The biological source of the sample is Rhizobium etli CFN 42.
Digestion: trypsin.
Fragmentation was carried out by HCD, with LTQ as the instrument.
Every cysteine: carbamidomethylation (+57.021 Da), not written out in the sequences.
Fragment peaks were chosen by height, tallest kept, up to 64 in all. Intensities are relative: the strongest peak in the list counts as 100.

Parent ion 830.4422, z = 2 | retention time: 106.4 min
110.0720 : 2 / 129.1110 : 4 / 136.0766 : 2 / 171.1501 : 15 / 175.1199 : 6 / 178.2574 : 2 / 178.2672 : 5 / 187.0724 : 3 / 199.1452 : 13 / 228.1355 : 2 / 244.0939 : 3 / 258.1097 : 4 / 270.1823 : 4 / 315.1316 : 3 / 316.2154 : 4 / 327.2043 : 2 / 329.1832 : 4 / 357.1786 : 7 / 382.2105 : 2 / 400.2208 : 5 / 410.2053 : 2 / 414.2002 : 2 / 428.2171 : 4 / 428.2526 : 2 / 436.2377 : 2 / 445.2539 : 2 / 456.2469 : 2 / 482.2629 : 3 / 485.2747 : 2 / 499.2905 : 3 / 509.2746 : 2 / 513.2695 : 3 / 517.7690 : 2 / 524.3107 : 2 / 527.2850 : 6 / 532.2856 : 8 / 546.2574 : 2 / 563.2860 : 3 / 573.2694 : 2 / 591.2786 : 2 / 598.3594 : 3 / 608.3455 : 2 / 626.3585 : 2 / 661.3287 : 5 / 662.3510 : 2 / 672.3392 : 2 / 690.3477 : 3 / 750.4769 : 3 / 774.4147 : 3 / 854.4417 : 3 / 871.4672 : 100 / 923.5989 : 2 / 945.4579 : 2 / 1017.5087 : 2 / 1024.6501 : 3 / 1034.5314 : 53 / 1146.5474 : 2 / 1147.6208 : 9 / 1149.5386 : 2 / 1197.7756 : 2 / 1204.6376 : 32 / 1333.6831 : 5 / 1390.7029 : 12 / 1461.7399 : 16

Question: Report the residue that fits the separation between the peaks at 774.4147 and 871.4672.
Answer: gap=97.0525; residue=proline (P); residue mass=97.0528

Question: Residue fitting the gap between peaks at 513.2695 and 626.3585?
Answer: Subtraction gives 113.0890, which matches the residue mass of leucine or isoleucine (L/I) (113.0841).

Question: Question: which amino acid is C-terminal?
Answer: Arginine, written R.

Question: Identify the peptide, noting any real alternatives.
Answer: VVAGEGLYPIESQAAR (confident, 99%)

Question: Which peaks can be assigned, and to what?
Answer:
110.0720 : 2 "?" / 129.1110 : 4 "?" / 136.0766 : 2 "imm. Y" / 171.1501 : 15 "a2" / 175.1199 : 6 "y1" / 178.2574 : 2 "?" / 178.2672 : 5 "?" / 187.0724 : 3 "int. GE" / 199.1452 : 13 "b2" / 228.1355 : 2 "int. VAG" / 244.0939 : 3 "int. GEG" / 258.1097 : 4 "int. AGE" / 270.1823 : 4 "b3" / 315.1316 : 3 "int. AGEG" / 316.2154 : 4 "?" / 327.2043 : 2 "b4" / 329.1832 : 4 "?" / 357.1786 : 7 "int. VAGE" / 382.2105 : 2 "?" / 400.2208 : 5 "?" / 410.2053 : 2 "?" / 414.2002 : 2 "?" / 428.2171 : 4 "?" / 428.2526 : 2 "a5" / 436.2377 : 2 "y8^2" / 445.2539 : 2 "y4" / 456.2469 : 2 "b5" / 482.2629 : 3 "?" / 485.2747 : 2 "a6" / 499.2905 : 3 "?" / 509.2746 : 2 "?" / 513.2695 : 3 "b6" / 517.7690 : 2 "y9^2" / 524.3107 : 2 "?" / 527.2850 : 6 "?" / 532.2856 : 8 "y5" / 546.2574 : 2 "?" / 563.2860 : 3 "?" / 573.2694 : 2 "?" / 591.2786 : 2 "?" / 598.3594 : 3 "a7" / 608.3455 : 2 "b7-H2O" / 626.3585 : 2 "b7" / 661.3287 : 5 "y6" / 662.3510 : 2 "?" / 672.3392 : 2 "?" / 690.3477 : 3 "?" / 750.4769 : 3 "?" / 774.4147 : 3 "y7" / 854.4417 : 3 "y8-NH3" / 871.4672 : 100 "y8" / 923.5989 : 2 "?" / 945.4579 : 2 "?" / 1017.5087 : 2 "y9-NH3" / 1024.6501 : 3 "?" / 1034.5314 : 53 "y9" / 1146.5474 : 2 "?" / 1147.6208 : 9 "y10" / 1149.5386 : 2 "?" / 1197.7756 : 2 "?" / 1204.6376 : 32 "y11" / 1333.6831 : 5 "y12" / 1390.7029 : 12 "y13" / 1461.7399 : 16 "y14"

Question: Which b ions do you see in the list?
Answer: b2, b3, b4, b5, b6 and b7.

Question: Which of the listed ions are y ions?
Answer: y1, y4, y5, y6, y7, y8, y9, y10, y11, y12, y13 and y14.

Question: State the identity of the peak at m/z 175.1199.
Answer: At m/z 175.1199 the ion is y1, which denotes the last residue (R), charge 1+.